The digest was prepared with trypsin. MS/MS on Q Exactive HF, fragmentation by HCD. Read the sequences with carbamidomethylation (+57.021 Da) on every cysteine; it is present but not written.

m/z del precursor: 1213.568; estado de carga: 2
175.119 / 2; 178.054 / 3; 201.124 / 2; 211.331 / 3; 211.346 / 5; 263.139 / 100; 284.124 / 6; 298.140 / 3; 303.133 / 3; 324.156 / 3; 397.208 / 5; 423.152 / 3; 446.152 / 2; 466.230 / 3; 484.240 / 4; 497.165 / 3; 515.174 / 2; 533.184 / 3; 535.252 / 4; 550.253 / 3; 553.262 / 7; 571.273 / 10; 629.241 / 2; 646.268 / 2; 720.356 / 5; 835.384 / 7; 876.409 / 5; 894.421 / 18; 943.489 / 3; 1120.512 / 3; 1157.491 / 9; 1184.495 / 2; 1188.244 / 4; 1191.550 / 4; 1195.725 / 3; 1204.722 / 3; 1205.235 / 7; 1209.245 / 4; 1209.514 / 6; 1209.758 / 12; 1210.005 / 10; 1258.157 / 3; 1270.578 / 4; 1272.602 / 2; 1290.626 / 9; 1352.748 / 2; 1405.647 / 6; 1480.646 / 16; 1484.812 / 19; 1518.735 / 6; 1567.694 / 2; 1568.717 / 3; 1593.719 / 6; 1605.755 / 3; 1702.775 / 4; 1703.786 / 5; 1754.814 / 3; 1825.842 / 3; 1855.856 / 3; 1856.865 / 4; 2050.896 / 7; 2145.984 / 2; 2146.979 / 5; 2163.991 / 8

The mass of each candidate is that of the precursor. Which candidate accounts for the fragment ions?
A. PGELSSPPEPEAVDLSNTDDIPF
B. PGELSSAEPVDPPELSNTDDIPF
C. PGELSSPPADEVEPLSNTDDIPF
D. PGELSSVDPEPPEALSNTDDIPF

Final answer: A, PGELSSPPEPEAVDLSNTDDIPF. Count the b and y ions that match: 15 for A, 11 for B, 11 for C and 11 for D.

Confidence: very high
Peak annotations: int. LS at 201.124 | y2 at 263.139 | b3 at 284.124 | int. PEA at 298.140 | int. PPE at 324.156 | b4 at 397.208 | int. NTDD at 446.152 | b5-H2O at 466.230 | b5 at 484.240 | int. PPEPE at 550.253 | b6-H2O at 553.262 | b6 at 571.273 | b9-H2O at 876.409 | b9 at 894.421 | b11 at 1120.512 | b12 at 1191.550 | b13-H2O at 1272.602 | b13 at 1290.626 | b14 at 1405.647 | b15 at 1518.735 | b16 at 1605.755 | b17-NH3 at 1702.775 | b17-NH3 M+1 at 1703.786 | y17 at 1855.856 | y17 M+1 at 1856.865 | b20 at 2050.896 | b21-H2O at 2145.984 | b21-NH3 at 2146.979 | b21 at 2163.991